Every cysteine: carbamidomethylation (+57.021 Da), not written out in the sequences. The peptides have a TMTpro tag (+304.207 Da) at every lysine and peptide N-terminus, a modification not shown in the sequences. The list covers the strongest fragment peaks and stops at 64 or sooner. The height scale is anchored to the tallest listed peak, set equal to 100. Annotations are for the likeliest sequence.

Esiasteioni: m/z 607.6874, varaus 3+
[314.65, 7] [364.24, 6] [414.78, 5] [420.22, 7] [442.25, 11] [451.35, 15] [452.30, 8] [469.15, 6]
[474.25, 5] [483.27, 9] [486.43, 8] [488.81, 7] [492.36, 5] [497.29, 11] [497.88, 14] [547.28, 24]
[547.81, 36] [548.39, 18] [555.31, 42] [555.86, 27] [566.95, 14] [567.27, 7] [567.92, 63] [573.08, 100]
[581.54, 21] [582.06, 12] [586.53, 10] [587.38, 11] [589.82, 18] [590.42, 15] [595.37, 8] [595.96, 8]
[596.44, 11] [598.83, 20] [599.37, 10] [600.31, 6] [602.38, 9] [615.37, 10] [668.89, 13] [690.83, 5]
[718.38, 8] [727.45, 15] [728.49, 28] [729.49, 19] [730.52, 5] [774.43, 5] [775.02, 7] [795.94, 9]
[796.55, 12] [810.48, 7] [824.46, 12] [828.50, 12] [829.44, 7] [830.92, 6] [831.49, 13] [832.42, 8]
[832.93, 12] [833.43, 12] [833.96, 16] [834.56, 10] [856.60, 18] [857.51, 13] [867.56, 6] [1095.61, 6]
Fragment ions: y4 at 486.43 | y5 at 615.37 | y6 at 728.49 | y7 at 856.60 | y8^2+ at 497.29 | b1 at 442.25 | b2^2+ at 314.65 | b3 at 727.45 | b3^2+ at 364.24 | b4 at 828.50 | b4^2+ at 414.78 | b5^2+ at 483.27 | b6^2+ at 547.28 | b9^2+ at 718.38 | b10^2+ at 774.43 | b11^2+ at 824.46 | b4-H2O at 810.48 | b4 iso1 at 829.44 | y7 iso1 at 857.51
Candidates, best first:
1. HWVTHQIEVIVR 0.99
PTMs: only the fixed ones
Precursor error: +1.2 ppm
Explained intensity: 24%
Cleavages seen: 11 of 11
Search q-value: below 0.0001
Order not shown by the fragments: none

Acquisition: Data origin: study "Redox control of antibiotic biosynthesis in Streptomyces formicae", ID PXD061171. organism=Streptomyces formicae. The protein sample was treated with trypsin for digestion. Instrument and fragmentation method: Orbitrap Eclipse, CID. Expect fragment mass errors of up to 0.5 m/z.